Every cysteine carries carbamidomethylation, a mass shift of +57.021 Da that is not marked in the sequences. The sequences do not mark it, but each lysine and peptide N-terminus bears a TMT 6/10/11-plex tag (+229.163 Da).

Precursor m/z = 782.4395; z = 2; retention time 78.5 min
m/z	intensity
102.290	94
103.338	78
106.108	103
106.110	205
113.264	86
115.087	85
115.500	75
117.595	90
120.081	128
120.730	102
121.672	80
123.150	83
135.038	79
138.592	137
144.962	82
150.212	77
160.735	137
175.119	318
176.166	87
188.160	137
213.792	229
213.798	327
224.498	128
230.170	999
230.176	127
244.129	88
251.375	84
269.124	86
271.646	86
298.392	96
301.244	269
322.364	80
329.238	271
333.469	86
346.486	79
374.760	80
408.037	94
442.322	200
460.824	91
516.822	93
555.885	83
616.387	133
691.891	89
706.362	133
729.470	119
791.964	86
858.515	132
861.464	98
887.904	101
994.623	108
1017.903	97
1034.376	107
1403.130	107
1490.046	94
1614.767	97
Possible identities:
  VLSSLEAQGFQR - 0.99
Modified residues: only the fixed ones; Elemental formula: C66[13C]4H115N18[15N]O21; Mass error: +1.6 ppm; Source protein: Anillin (scra, Q9V4P1); Residues: 272-283; Protein's organism: Drosophila melanogaster; Residues whose order the peaks leave open: A7-Q11
Fragment ions:
| m/z | ion |
|---|---|
| 120.081 | F immonium |
| 175.119 | y1 |
| 230.170 | cleaved tag |
| 301.244 | a1 |
| 329.238 | b1 |
| 442.322 | b2 |
| 616.387 | b4 |
| 706.362 | y6 |
| 729.470 | b5 |
| 858.515 | b6 |

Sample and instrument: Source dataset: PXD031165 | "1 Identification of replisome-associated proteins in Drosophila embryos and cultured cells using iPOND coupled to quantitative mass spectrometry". Source organism: Drosophila melanogaster. Experimental condition: material: whole embryos; time: 3-5 h after egg laying (post-MZT); extract: iPOND streptavidin pull-down of EdU-labelled nascent chromatin; multiplexed conditions: EdU pulse and thymidine chase replicates. Digestion protease: trypsin. The experiment used HCD for fragmentation.